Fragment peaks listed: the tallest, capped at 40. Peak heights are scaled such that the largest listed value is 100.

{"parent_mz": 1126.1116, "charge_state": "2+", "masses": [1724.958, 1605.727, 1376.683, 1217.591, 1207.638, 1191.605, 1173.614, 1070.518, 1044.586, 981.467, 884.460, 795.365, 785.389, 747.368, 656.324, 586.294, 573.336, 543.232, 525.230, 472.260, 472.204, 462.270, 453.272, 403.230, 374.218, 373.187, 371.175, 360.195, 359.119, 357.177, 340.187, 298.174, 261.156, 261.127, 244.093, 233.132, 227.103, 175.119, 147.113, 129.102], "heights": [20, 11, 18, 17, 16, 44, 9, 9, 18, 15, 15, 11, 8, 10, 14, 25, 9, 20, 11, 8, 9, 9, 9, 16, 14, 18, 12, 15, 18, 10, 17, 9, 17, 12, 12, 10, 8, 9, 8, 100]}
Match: C(+39.99)AAIKPELIVEPFQVAVAANK
Conf.: very low, 35%
Assignments:
147.11	y1 +K
261.16	y2 +N
403.23	y4 +AA
573.34	y6 +AV
1044.59	y10
1724.96	y16
1207.64	b11
129.10	y1-H2O

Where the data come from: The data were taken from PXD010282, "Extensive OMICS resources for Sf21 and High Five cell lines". Organisms in this study: Spodoptera frugiperda and Trichoplusia ni. For digestion, trypsin was used. Multiply charged fragments may be listed at their singly charged m/z, since the data were charge-deconvoluted.